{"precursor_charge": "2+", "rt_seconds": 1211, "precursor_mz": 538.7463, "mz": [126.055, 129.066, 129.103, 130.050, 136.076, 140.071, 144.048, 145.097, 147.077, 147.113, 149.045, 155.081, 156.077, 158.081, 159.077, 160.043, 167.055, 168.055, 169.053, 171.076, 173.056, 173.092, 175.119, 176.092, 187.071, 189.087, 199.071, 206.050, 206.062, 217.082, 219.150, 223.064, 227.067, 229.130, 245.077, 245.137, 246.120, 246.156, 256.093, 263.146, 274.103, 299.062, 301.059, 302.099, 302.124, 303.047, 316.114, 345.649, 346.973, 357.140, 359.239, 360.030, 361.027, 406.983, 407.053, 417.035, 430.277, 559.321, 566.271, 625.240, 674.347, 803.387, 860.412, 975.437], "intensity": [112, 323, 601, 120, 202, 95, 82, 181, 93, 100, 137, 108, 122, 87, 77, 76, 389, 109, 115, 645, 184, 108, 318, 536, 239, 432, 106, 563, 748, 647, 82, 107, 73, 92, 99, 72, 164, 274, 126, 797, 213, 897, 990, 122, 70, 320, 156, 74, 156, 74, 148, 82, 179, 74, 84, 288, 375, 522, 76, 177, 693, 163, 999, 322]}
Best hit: TDGEDEALAR 0.99
Monoisotopic mass: 1075.4782 Da | Mass error: -0.1 ppm | Backbone bonds with an ion: 9 of 9 | Organism: Homo sapiens | Observed mass: 1075.478 Da | Order not fixed by the main ion series: none
Assigned peaks: 175.119 -> y1, 189.087 -> a2, 199.071 -> b2-H2O, 217.082 -> b2, 229.130 -> y2-NH3, 246.156 -> y2, 256.093 -> b3-H2O, 274.103 -> b3, 302.099 -> int. DGE, 316.114 -> int. DEA, 359.239 -> y3, 430.277 -> y4, 559.321 -> y5, 674.347 -> y6, 803.387 -> y7, 860.412 -> y8, 975.437 -> y9

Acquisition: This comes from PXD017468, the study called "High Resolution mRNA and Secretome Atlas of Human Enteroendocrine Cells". Organism(s): Homo sapiens. Human gut organoids were induced to form enteroendocrine cells by transient NEUROG3 expression to map the hormones and peptides these cells secrete. Conditioned media from forskolin-stimulated organoids were split by a 10 kDa filter, and the endogenous peptide filtrate was analysed by LC-MS. Ileal enteroendocrine organoid secretomes are compared with control organoids in triplicate. Sample details: material: organoid conditioned medium; treatment: forskolin; dose: 10 µM; time: 24 h secretion after 5 days differentiation; extract: 10 kDa filtrate, endogenous peptides. Peptides were generated by digestion with trypsin. These are HCD spectra acquired on Q Exactive HF.